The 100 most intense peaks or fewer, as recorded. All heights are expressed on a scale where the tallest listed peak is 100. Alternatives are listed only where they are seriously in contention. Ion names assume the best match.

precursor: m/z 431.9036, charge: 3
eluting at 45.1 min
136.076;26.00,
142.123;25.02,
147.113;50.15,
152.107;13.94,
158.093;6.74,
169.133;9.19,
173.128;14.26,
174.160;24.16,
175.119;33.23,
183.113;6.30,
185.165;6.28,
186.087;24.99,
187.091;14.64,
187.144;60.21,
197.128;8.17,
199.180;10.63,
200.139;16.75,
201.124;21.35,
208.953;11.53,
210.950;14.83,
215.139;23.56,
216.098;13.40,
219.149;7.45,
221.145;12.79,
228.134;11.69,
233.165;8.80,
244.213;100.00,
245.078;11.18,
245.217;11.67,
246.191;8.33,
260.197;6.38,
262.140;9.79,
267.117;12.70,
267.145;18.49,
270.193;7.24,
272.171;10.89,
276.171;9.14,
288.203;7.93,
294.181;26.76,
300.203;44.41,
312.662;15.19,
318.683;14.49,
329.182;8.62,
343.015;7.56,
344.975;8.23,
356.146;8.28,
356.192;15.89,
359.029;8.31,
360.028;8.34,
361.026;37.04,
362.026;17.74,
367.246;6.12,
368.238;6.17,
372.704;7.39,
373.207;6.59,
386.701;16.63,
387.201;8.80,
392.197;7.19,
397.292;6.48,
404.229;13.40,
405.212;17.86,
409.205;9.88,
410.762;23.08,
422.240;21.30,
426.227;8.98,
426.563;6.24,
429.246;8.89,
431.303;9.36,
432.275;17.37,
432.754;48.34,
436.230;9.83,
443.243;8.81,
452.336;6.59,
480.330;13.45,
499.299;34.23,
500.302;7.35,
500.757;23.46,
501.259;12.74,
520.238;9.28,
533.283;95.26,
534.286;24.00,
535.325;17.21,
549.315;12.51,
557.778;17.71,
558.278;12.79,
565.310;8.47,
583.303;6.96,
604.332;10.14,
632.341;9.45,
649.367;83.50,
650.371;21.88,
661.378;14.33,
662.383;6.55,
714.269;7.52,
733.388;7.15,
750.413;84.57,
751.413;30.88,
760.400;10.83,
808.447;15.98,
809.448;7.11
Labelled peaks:
mz,ion
175.119,y1 +R
436.230,y3 +NF
533.283,y4 +P
267.145,y4^2
661.378,y5 +K
808.447,y6 +F
583.303,y9^2 +EDI
158.093,y1-NH3
356.146,b3-NH3
372.704,b6-NH3^2
426.227,prec-NH3^3
373.207,b6-NH3^2 iso1
426.563,prec-NH3^3 iso1
534.286,y4 iso1
662.383,y5 iso1
809.448,y6 iso1
Sequence: KEDIFKPNFR (probable)
PTMs: none; Calculated mass: 1292.6877 Da; Share of listed intensity explained: 15%; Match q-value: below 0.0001; Organism: Entamoeba histolytica; Order not shown by the fragments: E2-I4, N8-F9
Probable second peptide in the scan: LTNIQFK [z=2] - y1 147.113, b2 215.139, y2 294.181, b3 329.182, y3 422.240, y4 535.325, y5 649.367, y6 750.413

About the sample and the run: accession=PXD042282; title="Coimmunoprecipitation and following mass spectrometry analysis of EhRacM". The sample under study is from Entamoeba histolytica HM-1:IMSS. Proteolytic enzyme: trypsin. The measurements were made on Orbitrap Fusion Lumos.